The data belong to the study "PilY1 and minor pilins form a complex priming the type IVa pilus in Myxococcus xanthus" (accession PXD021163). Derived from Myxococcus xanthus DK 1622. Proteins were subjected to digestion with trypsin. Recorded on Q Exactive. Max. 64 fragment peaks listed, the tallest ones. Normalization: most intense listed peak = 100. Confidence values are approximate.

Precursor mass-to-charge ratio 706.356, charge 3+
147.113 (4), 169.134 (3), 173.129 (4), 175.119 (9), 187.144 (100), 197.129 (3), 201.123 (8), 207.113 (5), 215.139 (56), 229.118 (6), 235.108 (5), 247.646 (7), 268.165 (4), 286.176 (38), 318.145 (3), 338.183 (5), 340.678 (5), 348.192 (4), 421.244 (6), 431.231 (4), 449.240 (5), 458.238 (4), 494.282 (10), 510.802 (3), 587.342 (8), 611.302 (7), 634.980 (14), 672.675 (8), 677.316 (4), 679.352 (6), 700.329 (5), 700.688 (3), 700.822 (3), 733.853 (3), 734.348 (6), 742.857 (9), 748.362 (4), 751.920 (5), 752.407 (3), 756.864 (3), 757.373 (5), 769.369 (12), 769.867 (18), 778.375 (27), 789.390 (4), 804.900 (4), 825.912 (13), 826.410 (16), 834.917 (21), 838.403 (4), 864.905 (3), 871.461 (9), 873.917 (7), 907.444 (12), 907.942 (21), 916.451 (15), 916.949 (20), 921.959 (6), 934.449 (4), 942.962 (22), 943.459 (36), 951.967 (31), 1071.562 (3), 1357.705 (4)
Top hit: TLAYLAMSRPGFEADRYR
Match confidence: confident, 99%
Mods: none
Bond coverage: 10 of 17
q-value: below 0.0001
Protein match: Peptidase, S9C (Acylaminoacyl-peptidase) subfamily (MXAN_6601, Q1CY03)
Order taken from the database: M7-E13, A14-D15
Assigned peaks: 175.119 [y1], 187.144 [a2], 197.129 [b2-H2O], 207.113 [int(AY-CO)], 215.139 [b2], 235.108 [int(AY)], 247.646 [y3(2+)], 268.165 [b3-H2O], 286.176 [b3], 338.183 [y2], 340.678 [y5(2+)], 348.192 [int(LAY)], 421.244 [a4], 431.231 [b4-H2O], 449.240 [b4], 494.282 [y3], 611.302 [y15(3+)], 634.980 [y16(3+)], 672.675 [y17(3+)], 700.688 [parent-NH3(3+)], 733.853 [y12-H2O(2+)], 734.348 [y12-NH3(2+)], 742.857 [y12(2+)], 769.369 [y13-H2O(2+)], 769.867 [y13-NH3(2+)], 778.375 [y13(2+)], 825.912 [y14-H2O(2+)], 826.410 [y14-NH3(2+)], 834.917 [y14(2+)], 907.444 [y15-H2O(2+)], 907.942 [y15-NH3(2+)], 916.451 [y15(2+)], 916.949 [y15(2+)+i], 942.962 [y16-H2O(2+)], 943.459 [y16-NH3(2+)], 951.967 [y16(2+)]